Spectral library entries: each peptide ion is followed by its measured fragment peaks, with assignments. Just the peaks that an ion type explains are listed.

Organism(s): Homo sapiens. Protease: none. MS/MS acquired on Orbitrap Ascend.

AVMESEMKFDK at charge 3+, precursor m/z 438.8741
120.081 46 F immonium
129.102 12 y1-H2O
130.086 4 y1-NH3
143.118 100 a2
147.113 3 y1
171.113 13 b2
348.120 2 internal-MES
409.208 3 y3
442.714 2 y7(2+)
507.234 3 y8(2+)
668.343 3 y5
884.418 19 y7
995.451 11 y8-H2O
1013.457 6 y8
1144.501 14 y9
Conf.: confident, 99%

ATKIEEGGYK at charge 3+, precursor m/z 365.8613
129.102 87 y1-H2O
130.086 19 y1-NH3
136.076 25 Y immonium
145.097 6 a2
147.113 14 y1
212.140 7 internal-TK-H2O
215.138 2 internal-IE-CO
230.150 17 internal-TK
243.133 3 internal-IE
310.176 14 y2
325.223 4 internal-TKI-H2O
343.234 7 internal-TKI
371.230 6 internal-KIE
396.262 3 b4-H2O
414.270 5 b4
424.219 39 y4
453.735 2 y8-NH3(2+)
472.276 3 internal-TKIE
500.269 3 internal-KIEE
503.763 3 y9-H2O(2+)
512.767 8 y9(2+)
535.251 12 y5-H2O
543.314 4 b5
553.262 21 y5
664.294 18 y6-H2O
682.304 40 y6
777.380 9 y7-H2O
795.389 100 y7
905.472 9 y8-H2O
923.483 27 y8
Conf.: confident, 99%

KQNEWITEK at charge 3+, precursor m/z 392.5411
120.081 17 b2-H2O(2+)
129.102 58 y1-H2O
130.086 41 y1-NH3
147.113 47 y1
159.092 97 W immonium
239.150 9 b2-H2O
240.135 20 b2-NH3
257.162 7 b2
258.145 21 y2-H2O
276.156 25 y2
354.177 9 b3-NH3
377.203 100 y3
472.276 11 y4-H2O
490.288 87 y4
500.249 27 b4
668.315 10 b5-H2O
669.301 15 b5-NH3
686.328 47 b5
Conf.: confident, 99%

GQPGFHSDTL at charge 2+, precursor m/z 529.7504
110.072 1 H immonium
120.081 2 F immonium
132.102 1 y1
169.061 9 b2-NH3
186.087 8 b2
225.099 1 internal-HS
233.149 2 y2
340.126 1 internal-HSD
439.208 3 internal-PGFH
572.270 3 y5
641.268 7 internal-PGFHSD
776.357 2 y7
855.400 12 y8-H2O
873.411 100 y8
Conf.: confident, 99%